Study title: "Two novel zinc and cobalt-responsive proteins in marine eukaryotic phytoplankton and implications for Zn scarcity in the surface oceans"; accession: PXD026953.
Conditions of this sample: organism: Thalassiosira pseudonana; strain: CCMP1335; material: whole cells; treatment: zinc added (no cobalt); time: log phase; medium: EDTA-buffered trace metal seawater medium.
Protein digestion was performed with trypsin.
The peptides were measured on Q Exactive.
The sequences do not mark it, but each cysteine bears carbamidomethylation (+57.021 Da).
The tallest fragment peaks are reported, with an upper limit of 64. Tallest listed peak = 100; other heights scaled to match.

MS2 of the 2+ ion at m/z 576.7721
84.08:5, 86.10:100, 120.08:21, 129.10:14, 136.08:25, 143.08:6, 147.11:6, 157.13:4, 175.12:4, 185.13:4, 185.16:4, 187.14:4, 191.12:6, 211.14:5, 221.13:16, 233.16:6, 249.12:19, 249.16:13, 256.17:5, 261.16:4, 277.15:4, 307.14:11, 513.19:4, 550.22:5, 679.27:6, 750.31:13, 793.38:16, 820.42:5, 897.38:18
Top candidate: AAIFAEAGDCK (prob. 99%)
Modifications: only the fixed ones
Elemental formula: C49H77N13O17S
Theoretical neutral mass: 1151.5281 Da
Precursor mass error: +1.3 ppm
Source protein: glutamate synthase (ferredoxin) (THAPSDRAFT_29861, B8CBI7)
Observed mass: 1151.530 Da
Order taken from the database: A7-D9
Interpreted peaks: 86.10: immonium L/I | 120.08: immonium F | 897.38: y8 | 129.10: y1-H2O | 750.31: y7 | 307.14: y2 | 147.11: y1 | 233.16: int. IF-CO | 679.27: y6 | 143.08: b2 | 256.17: b3 | 84.08: immonium K-NH3 | 550.22: y5 | 261.16: int. IF | 185.13: int. AI | 157.13: int. AI-CO